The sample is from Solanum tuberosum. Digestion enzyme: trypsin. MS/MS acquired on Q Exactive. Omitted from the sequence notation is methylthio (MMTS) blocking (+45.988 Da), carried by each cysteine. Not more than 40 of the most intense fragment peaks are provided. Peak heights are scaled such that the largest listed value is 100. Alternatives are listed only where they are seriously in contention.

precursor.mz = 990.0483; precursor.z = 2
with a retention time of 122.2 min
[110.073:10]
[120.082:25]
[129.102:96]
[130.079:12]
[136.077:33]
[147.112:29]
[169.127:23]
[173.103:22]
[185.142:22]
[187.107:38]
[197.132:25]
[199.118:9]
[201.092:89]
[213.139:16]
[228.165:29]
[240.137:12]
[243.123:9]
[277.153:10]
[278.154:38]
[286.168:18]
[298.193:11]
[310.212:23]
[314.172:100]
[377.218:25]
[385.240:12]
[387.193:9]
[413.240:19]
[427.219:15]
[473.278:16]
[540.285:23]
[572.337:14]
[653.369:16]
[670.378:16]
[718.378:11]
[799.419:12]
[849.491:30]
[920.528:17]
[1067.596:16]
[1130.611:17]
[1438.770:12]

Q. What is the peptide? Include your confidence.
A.
* AEIVKEELFAPVLYVMK (high, 99%)

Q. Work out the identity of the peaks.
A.
Imm-F: 120.082
y1-H2O: 129.102
Imm-Y: 136.077
y1: 147.112
LY internal: 277.153
y2: 278.154
PVL internal: 310.212
b3: 314.172
y3: 377.218
b4: 413.240
PVLY internal: 473.278
y4: 540.285
y5: 653.369
b6: 670.378
b7: 799.419
y7: 849.491
y8: 920.528
y9: 1067.596
b10: 1130.611
y12: 1438.770

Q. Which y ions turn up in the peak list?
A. y1, y2, y3, y4, y5, y7, y8, y9 and y12.

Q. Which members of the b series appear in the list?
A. b3, b4, b6, b7 and b10.

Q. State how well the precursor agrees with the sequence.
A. Theory gives m/z 990.0497; the error is then -1.5 ppm.

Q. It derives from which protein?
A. aldehyde dehydrogenase (NAD(+)) (KY290_019320, A0ABQ7VGP3), residues 391 to 407; it is shared, with other genes numbering 1.